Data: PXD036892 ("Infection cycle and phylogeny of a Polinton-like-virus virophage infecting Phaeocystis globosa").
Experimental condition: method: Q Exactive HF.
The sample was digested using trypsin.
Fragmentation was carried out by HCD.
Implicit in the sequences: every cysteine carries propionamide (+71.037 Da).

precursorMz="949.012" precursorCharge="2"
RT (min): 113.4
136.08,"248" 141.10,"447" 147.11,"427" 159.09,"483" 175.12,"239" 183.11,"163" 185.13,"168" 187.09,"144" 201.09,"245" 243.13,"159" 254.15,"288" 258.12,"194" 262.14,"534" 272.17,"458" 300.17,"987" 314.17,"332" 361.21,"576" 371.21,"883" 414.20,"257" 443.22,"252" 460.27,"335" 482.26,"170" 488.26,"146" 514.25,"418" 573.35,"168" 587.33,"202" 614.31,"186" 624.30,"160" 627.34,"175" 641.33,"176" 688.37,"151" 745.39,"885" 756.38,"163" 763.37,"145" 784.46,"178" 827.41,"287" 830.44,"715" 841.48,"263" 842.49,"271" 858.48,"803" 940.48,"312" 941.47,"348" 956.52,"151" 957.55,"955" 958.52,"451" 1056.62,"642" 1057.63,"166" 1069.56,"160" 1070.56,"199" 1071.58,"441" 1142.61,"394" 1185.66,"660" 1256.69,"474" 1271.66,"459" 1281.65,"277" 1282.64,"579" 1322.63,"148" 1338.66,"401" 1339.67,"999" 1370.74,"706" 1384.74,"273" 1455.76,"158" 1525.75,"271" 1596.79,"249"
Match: LADNLNAEVVLGTVQNAR - very high, 99%
Mods: none; Bonds covered: 13 of 17; Observed mass: 1896.009 Da
Fragment ions:
- y9, 957.55
- y7, 745.39
- y8, 858.48
- y13, 1370.74
- y11, 1185.66
- y10, 1056.62
- y12, 1256.69
- b9, 940.48
- b4, 414.20
- y1, 175.12
- y5, 587.33
- b6, 641.33
- b2, 185.13
- b6-NH3, 624.30
- y6, 688.37
- y4, 488.26
Probable second peptide in the scan: IWAWGPDNNGPNIVVDK (2+, m/z 947.98): y1 147.11, y2 262.14, b2 300.17, y3 361.21, b3 371.21, b5 614.31, y7 784.46, y8 841.48, y10 1069.56, y12 1281.65, y13 1338.66